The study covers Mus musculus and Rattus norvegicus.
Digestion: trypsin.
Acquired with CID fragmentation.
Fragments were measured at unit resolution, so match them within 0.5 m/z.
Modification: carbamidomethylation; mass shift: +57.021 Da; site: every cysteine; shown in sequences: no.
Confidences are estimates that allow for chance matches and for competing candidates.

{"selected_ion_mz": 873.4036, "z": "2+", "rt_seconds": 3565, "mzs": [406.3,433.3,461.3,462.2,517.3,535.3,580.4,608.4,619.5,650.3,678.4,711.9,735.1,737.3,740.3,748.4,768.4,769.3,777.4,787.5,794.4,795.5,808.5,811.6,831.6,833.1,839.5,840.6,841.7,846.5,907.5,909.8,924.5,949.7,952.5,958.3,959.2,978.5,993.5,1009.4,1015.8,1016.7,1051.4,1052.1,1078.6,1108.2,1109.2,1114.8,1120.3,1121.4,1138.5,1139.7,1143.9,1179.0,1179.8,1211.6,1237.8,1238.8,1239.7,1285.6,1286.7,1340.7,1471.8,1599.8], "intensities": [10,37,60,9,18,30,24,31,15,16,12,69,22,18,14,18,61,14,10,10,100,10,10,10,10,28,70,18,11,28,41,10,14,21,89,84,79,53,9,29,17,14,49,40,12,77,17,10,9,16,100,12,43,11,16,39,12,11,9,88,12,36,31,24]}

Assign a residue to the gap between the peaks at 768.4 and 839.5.
The observed gap, 71.1, agrees with the residue mass of alanine (A), 71.0.

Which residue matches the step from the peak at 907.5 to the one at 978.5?
Taking the difference yields 71.0, in agreement with alanine (A), residue mass 71.0.

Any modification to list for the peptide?
Yes. Present: cyclisation to pyroglutamate on the N-terminus.

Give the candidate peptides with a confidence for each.
[-17.0265]-QVLHFCALGSDEMQK
Match confidence: 0.99
Competing matches: none

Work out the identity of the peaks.
y10 at 1138.5; y7 at 794.4; b8 at 952.5; y11 at 1285.6; b7 at 839.5; y12²⁺ at 711.9; b6 at 768.4; b4 at 461.3; y9 at 978.5; y8 at 907.5; b11 at 1211.6; a4 at 433.3; b12 at 1340.7; b5 at 608.4; b13 at 1471.8; y4 at 535.3; b9 at 1009.4; a5 at 580.4; b14 at 1599.8; b7 13C at 840.6; y6 at 737.3; y4-H2O at 517.3; y5 at 650.3; a6 at 740.3; a8 at 924.5; b6 13C at 769.3; b10-H2O at 1078.6; y11 13C at 1286.7; y10 13C at 1139.7; y7 13C at 795.5; y3 at 406.3; b4 13C at 462.2

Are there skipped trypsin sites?
Zero.

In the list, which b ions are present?
b4, b5, b6, b7, b8, b9, b11, b12, b13 and b14.